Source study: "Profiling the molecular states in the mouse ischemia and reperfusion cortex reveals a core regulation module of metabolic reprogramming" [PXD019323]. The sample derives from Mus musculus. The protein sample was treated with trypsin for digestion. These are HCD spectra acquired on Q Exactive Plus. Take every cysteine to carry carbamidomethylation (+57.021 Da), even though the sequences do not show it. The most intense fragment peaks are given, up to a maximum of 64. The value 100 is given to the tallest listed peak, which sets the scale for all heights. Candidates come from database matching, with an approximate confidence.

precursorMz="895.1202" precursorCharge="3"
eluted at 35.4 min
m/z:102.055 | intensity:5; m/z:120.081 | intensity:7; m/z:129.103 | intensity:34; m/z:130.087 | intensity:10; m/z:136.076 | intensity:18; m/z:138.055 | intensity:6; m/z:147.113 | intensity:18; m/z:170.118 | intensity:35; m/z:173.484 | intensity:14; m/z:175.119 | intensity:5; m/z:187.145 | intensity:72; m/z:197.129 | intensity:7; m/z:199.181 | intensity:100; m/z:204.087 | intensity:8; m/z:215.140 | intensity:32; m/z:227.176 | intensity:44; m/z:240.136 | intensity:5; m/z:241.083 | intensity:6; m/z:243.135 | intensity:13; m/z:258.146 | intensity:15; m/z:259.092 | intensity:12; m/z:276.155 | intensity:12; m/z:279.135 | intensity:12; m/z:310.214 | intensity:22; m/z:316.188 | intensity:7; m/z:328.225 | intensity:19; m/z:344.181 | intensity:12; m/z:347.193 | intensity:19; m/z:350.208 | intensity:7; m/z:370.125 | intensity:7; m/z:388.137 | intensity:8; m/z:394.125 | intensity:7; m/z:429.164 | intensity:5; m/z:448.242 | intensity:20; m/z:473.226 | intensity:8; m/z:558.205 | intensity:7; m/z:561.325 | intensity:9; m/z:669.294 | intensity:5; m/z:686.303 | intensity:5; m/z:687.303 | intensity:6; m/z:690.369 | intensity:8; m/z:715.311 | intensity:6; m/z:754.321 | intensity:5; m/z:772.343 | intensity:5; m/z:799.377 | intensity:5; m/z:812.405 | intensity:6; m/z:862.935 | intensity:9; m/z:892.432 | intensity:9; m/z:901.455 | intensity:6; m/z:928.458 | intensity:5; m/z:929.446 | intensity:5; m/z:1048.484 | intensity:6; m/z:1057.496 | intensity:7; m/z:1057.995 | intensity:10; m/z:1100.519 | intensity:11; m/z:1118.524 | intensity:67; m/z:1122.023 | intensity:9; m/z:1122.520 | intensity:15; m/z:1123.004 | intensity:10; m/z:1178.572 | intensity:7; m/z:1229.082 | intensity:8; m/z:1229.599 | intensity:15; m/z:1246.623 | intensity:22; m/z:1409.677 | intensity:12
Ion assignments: 147.11 is y1 +K; 276.16 is y2 +E; 347.19 is y3 +A; 448.24 is y4 +T; 561.33 is y5 +L; 690.37 is y6 +E; 892.43 is y8 +SD; 1118.52 is y10 +PE; 1246.62 is y11 +K; 1409.68 is y12 +Y; 812.41 is y13++ +K[hydroxyisobutyryl]; 862.94 is y14++ +T; 928.46 is y15++ +M; 1057.50 is y17++ +EE; 1122.02 is y18++ +E; 1178.57 is y19++ +L; 1229.08 is y20++ +T; 227.18 is b2 +LI; 328.23 is b3 +T; 129.10 is y1-H2O; 130.09 is y1-NH3; 258.15 is y2-H2O; 1100.52 is y10-H2O; 1229.60 is y11-NH3; 1048.48 is y17-H2O++; 310.21 is b3-H2O; 199.18 is a2; 187.15 is int. IT-CO; 197.13 is int. IT-H2O; 215.14 is int. IT; 241.08 is int. EE-H2O; 243.14 is int. LE; 259.09 is int. EE; 316.19 is int. TK[hydroxyisobutyryl]; 344.18 is int. TLE; 370.13 is int. EEE-H2O; 388.14 is int. EEE; 429.16 is int. PESD; 473.23 is int. TLEE; 558.21 is int. PESDE; 102.06 is imm E; 136.08 is imm Y; 1058.00 is y17++ iso1; 1122.52 is y18++ iso1
First choice: LITLEEEMTK[hydroxyisobutyryl]YKPESDELTAEK
Assignment confidence: 0.90
Modifications: hydroxyisobutyrylation on K10
Elemental formula: C117H191N25O44S
Taxon: Mus musculus
Order taken from the database: P13-E14, S15-D16